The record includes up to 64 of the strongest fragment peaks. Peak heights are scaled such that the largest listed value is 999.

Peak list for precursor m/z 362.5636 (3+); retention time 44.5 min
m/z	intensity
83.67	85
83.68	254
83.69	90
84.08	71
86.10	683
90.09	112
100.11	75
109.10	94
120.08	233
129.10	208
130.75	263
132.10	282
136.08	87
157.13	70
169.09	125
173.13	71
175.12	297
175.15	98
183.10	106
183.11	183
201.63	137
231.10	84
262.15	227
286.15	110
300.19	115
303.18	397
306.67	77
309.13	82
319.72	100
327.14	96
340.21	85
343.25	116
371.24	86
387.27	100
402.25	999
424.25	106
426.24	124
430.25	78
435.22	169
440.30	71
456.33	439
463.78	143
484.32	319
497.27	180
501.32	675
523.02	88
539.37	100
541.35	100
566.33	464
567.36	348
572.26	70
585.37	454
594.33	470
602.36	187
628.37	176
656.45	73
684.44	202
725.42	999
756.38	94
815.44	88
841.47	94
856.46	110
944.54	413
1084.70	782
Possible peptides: {"IRTITVVQR": "confident, 99%"}
Precursor error: -2.5 ppm; Explained intensity: 41%; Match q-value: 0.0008; Residues the ladder does not order: I1-T3
What each peak is:
175.12 y1
303.18 y2
402.25 y3
201.63 y3^2
501.32 y4
602.36 y5
371.24 b3
484.32 b4
585.37 b5
684.44 b6
286.15 y2-NH3
567.36 b5-H2O
343.25 a3
456.33 a4
656.45 a6
300.19 TVV internal
86.10 L/I immonium

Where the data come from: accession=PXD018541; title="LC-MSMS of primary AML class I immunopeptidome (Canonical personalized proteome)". The sample was prepared from Homo sapiens. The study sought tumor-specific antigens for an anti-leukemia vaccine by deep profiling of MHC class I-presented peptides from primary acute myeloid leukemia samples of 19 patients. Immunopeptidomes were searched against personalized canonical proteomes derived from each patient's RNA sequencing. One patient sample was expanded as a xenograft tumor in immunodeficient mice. Sample details: material: xenograft tumor from NSG mouse; clinical group: acute myeloid leukemia; extract: MHC class I peptides. The spectra come from peptides that were not subjected to protease digestion. What were the spectra measured on? Q Exactive HF.